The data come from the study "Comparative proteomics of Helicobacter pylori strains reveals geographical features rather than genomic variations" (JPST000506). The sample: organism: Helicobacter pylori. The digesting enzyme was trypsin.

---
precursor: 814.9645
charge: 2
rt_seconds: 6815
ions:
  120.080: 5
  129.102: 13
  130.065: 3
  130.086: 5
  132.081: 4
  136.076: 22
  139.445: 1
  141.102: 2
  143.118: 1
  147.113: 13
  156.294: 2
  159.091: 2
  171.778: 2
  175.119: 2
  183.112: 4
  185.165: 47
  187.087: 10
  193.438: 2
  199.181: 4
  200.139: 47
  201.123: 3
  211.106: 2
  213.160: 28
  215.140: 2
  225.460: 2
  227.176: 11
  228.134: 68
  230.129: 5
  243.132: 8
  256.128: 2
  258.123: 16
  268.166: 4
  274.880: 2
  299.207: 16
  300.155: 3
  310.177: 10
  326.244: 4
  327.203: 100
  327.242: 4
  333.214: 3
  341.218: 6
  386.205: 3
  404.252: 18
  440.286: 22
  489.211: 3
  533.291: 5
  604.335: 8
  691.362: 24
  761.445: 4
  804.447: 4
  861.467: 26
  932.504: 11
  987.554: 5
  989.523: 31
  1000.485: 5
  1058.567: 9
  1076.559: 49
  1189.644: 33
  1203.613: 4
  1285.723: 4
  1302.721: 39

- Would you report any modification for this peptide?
  The answer is no.

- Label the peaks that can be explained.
  147.11 (y1), 404.25 (y4), 533.29 (y5), 604.34 (y6), 691.36 (y7), 804.45 (y8), 861.47 (y9), 932.50 (y10), 989.52 (y11), 1076.56 (y12), 1189.64 (y13), 1302.72 (y14), 228.13 (b2), 327.20 (b3), 440.29 (b4), 129.10 (y1-H2O), 130.09 (y1-NH3), 211.11 (b2-NH3), 310.18 (b3-NH3), 200.14 (a2), 299.21 (a3), 183.11 (LS-H2O internal), 185.17 (LV-CO internal), 199.18 (IL-CO internal), 201.12 (LS internal), 213.16 (LV internal), 227.18 (IL internal), 326.24 (LVI internal)

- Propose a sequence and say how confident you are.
  NLVILSGAGISAESGIK (prob. 0.99)

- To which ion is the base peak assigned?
  The identity of the m/z 327.203 peak is b3: the first 3 residues (NLV), charge 1+.

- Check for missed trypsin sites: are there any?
  No site was missed.